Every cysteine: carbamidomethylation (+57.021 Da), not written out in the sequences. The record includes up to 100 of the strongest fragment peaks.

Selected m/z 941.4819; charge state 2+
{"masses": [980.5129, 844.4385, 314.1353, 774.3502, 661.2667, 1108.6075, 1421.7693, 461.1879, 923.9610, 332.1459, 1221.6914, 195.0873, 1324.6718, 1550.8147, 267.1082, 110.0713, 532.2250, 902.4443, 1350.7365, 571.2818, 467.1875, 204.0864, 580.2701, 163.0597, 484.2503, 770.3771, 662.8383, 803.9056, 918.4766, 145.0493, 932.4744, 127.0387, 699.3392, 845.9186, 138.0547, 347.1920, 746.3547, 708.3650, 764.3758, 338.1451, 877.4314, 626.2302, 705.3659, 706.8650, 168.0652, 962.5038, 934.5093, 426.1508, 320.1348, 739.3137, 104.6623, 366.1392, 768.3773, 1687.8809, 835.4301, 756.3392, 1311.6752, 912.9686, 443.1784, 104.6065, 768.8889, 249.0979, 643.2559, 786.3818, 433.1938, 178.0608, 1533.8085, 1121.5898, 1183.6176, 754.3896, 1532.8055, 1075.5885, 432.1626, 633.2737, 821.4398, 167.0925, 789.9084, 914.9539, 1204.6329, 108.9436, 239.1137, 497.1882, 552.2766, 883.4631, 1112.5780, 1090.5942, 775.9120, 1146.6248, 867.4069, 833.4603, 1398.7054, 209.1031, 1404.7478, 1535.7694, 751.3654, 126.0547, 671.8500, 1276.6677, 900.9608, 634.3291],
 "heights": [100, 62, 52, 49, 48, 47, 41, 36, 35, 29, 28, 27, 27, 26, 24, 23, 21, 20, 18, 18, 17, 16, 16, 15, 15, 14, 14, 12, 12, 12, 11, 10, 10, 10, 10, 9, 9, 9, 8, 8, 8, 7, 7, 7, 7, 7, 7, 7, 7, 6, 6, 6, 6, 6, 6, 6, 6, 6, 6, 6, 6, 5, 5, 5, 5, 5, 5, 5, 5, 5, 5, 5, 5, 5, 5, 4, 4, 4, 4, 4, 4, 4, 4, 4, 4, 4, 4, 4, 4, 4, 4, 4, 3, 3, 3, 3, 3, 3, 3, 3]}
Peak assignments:
  347.1920 y3
  484.2503 y4
  571.2818 y5
  699.3392 y6
  770.3771 y7
  883.4631 y8
  980.5129 y9
  1108.6075 y10
  1221.6914 y11
  1350.7365 y12
  1421.7693 y13
  1550.8147 y14
  775.9120 y14(2+)
  1687.8809 y15
  844.4385 y15(2+)
  912.9686 y16(2+)
  195.0873 b2
  332.1459 b3
  461.1879 b4
  532.2250 b5
  661.2667 b6
  774.3502 b7
  902.4443 b8
  1112.5780 b10
  1183.6176 b11
  1311.6752 b12
  1398.7054 b13
  1535.7694 b14
  803.9056 b15(2+)
  962.5038 y9-18
  1090.5942 y10-18
  1404.7478 y13-17
  1532.8055 y14-18
  835.4301 y15-18(2+)
  314.1353 b3-18
  443.1784 b4-18
  643.2559 b6-18
  756.3392 b7-18
  167.0925 a2
  433.1938 a4
  633.2737 a6
  746.3547 a7
  932.4744 parent-18(2+)
  209.1031 int HA
  239.1137 int HE-28
  249.0979 int HE-18
  267.1082 int HE
  320.1348 int HEA-18
  338.1451 int HEA
  467.1875 int HEAE
  634.3291 int PLAQSH
  110.0713 immonium H
  1533.8085 y14-18 13C
Rank 1: GHHEAEIKPLAQSHAT[Formyl]K (confidence 0.45); GHHEAELKPLAQSHAT[Formyl]K (confidence 0.45)
The I/L forms fit the peaks equally well.
Observed mass: 1880.949 Da

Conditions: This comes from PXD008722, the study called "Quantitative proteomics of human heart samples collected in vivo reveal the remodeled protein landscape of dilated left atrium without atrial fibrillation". Sample from Homo sapiens. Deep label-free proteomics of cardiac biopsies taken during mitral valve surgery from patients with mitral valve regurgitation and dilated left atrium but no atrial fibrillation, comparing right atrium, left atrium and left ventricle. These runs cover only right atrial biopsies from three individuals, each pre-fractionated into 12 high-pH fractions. The digesting enzyme was trypsin. How were the spectra acquired? On Q Exactive, using HCD.